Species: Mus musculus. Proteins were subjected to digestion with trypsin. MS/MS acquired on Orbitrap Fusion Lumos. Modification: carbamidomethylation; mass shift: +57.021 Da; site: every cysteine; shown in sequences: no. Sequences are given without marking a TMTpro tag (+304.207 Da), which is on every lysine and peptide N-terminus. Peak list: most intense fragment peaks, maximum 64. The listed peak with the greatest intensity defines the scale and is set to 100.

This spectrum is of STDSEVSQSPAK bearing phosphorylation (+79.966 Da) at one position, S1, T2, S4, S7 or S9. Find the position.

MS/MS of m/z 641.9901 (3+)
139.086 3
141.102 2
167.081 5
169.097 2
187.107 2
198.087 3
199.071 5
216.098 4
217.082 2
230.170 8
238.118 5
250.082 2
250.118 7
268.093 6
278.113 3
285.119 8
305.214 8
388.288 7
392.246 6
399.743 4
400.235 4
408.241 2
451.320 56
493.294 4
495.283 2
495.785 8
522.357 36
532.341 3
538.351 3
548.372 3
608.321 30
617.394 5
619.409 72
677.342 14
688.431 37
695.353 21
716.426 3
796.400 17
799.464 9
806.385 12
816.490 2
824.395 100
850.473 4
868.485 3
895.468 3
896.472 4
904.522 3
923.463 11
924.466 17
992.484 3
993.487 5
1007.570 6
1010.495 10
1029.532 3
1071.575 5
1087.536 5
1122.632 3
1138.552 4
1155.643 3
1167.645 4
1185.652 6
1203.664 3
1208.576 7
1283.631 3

b7 at 1010.495 and b8 at 1138.552 will fit S9 but will not fit S7. A modification at S9 accounts for b4 at 695.353, b5 at 824.395 and b6 at 923.463, whereas one at S4 does not. It is S9, and not T2, that fits b3 at 608.321, b4 at 695.353 and b5 at 824.395. Assigned site S9: STDSEVSQS[+79.9663]PAK.

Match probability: 99%
Explained peaks:
* 141.102 = int PA-CO
* 169.097 = int PA
* 187.107 = int VS
* 198.087 = int SQ-H2O
* 199.071 = int TD-H2O
* 216.098 = int SQ
* 217.082 = int TD
* 305.214 = cleaved tag
* 392.246 = b1
* 451.320 = y1
* 493.294 = b2
* 522.357 = y2
* 608.321 = b3
* 619.409 = y3
* 677.342 = b4-H2O
* 688.431 = y4-H3PO4
* 695.353 = b4
* 796.400 = a5
* 806.385 = b5-H2O
* 816.490 = y5-H3PO4
* 824.395 = b5
* 895.468 = a6
* 923.463 = b6
* 992.484 = b7-H2O
* 1010.495 = b7
* 1138.552 = b8